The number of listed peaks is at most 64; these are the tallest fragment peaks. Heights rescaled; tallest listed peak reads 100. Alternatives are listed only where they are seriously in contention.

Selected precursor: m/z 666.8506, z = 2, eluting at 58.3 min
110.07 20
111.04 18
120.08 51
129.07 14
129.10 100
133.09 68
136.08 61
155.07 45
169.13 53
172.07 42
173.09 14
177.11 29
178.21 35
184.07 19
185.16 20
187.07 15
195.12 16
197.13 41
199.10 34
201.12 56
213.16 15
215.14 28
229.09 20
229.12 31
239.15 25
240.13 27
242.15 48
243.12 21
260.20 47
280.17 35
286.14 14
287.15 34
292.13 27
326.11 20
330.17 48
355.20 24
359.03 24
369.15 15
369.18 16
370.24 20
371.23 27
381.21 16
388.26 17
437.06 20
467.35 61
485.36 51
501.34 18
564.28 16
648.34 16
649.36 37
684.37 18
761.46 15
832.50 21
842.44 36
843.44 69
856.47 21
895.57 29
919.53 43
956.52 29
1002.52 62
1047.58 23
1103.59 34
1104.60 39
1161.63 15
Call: NGGGGASAM[Oxidation]LIQKL
How sure: 0.99
From protein: Acetyl-CoA acetyltransferase, mitochondrial (ACAT1, P24752); Location: 414-427; Protein's organism: Homo sapiens
Fragment assignments:
| m/z | ion |
|---|---|
| 172.07 | b_2 |
| 229.09 | b_3 |
| 260.20 | y_2 |
| 326.11 | b_5-NH3 |
| 370.24 | y_3-H2O |
| 371.23 | y_3-NH3 |
| 388.26 | y_3 |
| 501.34 | y_4 |
| 761.46 | y_6 |
| 832.50 | y_7 |
| 919.53 | y_8 |
| 1047.58 | y_10 |
| 1104.60 | y_11 |
| 1161.63 | y_12 |

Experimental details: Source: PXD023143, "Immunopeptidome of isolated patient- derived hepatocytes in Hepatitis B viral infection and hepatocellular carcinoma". Biological source: Homo sapiens. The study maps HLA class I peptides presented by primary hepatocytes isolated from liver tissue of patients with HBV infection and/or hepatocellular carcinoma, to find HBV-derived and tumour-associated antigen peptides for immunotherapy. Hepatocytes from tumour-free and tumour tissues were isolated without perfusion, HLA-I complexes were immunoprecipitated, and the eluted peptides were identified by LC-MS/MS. The analysis was done without digesting the sample with a protease. Measured on Orbitrap Fusion Lumos (HCD).